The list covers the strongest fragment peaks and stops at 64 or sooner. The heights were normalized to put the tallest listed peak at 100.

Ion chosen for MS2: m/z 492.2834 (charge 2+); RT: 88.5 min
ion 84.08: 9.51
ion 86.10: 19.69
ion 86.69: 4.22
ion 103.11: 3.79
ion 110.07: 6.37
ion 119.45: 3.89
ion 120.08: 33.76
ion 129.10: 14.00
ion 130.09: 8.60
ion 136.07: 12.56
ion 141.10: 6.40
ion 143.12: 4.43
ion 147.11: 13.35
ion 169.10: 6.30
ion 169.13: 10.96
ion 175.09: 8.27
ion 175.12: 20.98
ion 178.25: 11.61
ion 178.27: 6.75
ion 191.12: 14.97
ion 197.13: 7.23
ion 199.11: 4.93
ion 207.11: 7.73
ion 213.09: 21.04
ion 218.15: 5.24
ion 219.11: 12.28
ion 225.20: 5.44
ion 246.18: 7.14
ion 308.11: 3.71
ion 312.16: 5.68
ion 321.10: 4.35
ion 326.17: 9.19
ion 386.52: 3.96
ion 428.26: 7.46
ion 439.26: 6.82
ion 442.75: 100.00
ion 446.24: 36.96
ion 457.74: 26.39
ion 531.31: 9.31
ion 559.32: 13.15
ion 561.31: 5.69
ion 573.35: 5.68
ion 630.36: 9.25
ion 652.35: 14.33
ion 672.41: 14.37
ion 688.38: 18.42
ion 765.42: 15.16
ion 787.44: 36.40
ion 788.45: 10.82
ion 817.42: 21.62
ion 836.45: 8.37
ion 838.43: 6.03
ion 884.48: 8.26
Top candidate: VPDLLPMAK [very strong]
Modified residues: none; Chemical formula: C45H78N10O12S; Calculated monoisotopic mass: 982.5521 Da; Backbone bonds with an ion: 7 of 8; Measured neutral mass: 982.552 Da; Order taken from the database: P6-M7
Labelled peaks:
147.11  y1+
218.15  y2+
446.24  y4+
559.32  y5+
672.41  y6+
787.44  y7+
442.75  y8++
197.13  b2+
312.16  b3+
129.10  y1-H2O+
130.09  y1-NH3+
169.13  a2+
213.09  int. PD
326.17  int. PDL
439.26  int. PDLL
84.08  Imm-K-NH3
86.10  Imm-L/I

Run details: Conditions of this sample: organism: Saccharomyces cerevisiae. The digest was prepared with trypsin. Fragmentation = HCD.